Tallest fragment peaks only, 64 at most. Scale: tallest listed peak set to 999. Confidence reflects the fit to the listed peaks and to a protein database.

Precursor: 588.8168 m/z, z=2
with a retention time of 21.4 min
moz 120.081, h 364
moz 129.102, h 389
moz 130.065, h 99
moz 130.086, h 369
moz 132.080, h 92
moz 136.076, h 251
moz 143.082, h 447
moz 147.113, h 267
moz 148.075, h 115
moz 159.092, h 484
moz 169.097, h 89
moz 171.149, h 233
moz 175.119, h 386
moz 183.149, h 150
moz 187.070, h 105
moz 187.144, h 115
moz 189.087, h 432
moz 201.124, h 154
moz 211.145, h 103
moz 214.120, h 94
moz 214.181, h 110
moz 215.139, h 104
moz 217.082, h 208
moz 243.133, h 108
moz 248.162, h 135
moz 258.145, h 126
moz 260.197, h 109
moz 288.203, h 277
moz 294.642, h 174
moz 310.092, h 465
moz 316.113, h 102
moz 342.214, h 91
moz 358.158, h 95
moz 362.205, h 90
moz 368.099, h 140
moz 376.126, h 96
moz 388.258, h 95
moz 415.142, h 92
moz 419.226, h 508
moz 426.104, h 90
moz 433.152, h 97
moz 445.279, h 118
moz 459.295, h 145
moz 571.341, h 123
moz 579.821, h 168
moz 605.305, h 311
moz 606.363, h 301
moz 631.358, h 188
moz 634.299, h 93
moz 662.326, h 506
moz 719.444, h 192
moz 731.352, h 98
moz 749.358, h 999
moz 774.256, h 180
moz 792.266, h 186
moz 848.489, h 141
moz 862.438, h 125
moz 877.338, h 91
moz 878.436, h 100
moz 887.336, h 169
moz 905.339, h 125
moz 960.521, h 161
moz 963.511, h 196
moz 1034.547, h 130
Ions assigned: 147.113 = y1 +K | 260.197 = y2 +I | 388.258 = y3 +Q | 459.295 = y4 +A | 606.363 = y5 +F | 719.444 = y6 +L | 848.489 = y7 +E | 963.511 = y8 +D | 1034.547 = y9 +A | 143.082 = b2 +AA | 214.120 = b3 +A | 129.102 = y1-H2O | 130.086 = y1-NH3 | 579.821 = parent-H2O++ | 316.113 = int(ADE) | 120.081 = immonium F
Ranking:
1. AAADELFAQIK (prob. 0.99)
Modified residues: none | Calculated monoisotopic mass: 1175.6186 Da | Error: +0.3 ppm | Order taken from the database: none

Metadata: Digestion of the proteins employed trypsin. Peptides were fragmented with HCD and the spectra were recorded on Q Exactive HF.